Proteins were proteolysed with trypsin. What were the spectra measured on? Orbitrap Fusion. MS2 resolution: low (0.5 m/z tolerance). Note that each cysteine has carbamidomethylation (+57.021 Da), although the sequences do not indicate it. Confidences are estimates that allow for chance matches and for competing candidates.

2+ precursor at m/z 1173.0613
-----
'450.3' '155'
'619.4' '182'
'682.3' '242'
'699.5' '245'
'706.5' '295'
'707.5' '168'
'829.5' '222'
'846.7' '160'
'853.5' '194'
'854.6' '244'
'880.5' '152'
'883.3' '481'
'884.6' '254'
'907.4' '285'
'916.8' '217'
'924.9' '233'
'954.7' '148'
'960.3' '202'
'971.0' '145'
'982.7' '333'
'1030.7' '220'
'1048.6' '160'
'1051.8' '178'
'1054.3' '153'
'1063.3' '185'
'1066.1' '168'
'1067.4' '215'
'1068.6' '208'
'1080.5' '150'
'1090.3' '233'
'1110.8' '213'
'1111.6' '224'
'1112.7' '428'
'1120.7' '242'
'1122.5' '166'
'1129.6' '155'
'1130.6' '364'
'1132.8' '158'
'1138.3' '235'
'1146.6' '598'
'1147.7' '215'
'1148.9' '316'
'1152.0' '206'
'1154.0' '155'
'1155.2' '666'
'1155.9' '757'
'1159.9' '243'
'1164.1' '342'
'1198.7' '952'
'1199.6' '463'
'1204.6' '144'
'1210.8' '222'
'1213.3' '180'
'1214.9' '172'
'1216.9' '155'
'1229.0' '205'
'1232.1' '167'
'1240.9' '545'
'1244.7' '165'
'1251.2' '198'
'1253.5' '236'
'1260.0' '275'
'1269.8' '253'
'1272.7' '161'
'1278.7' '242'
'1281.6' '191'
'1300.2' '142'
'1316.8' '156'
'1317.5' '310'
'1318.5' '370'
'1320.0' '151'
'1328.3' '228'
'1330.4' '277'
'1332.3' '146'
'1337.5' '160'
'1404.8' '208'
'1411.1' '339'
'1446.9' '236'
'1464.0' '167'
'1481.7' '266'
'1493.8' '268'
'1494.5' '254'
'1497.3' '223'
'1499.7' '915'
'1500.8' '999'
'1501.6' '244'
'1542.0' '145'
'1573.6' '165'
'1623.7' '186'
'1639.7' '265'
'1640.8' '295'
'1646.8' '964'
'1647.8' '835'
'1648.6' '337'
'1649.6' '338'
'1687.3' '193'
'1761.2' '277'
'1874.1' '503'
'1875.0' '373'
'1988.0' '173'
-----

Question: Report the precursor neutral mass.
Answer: By the relation M = (m/z − 1.00728) × 2, M is 2344.108 Da.

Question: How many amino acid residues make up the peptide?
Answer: Residue count: 21.

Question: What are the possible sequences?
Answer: SDGVINLFSDVSEEFSLFDPK [near certain]

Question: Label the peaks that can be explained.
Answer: 619.4 [y5], 682.3 [b7-NH3], 699.5 [b7], 706.5 [y6], 707.5 [y6 iso1], 829.5 [b8-NH3], 846.7 [b8], 853.5 [y7], 982.7 [y8], 1048.6 [b10], 1111.6 [y9], 1129.6 [b11-H2O or y20++], 1164.1 [parent-H2O++], 1198.7 [y10], 1199.6 [y10 iso1], 1499.7 [y13], 1500.8 [y13 iso1], 1639.7 [b15], 1640.8 [b15 iso1], 1646.8 [y14], 1647.8 [y14 iso1], 1874.1 [y16], 1875.0 [y16 iso1]

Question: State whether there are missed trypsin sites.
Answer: It has none.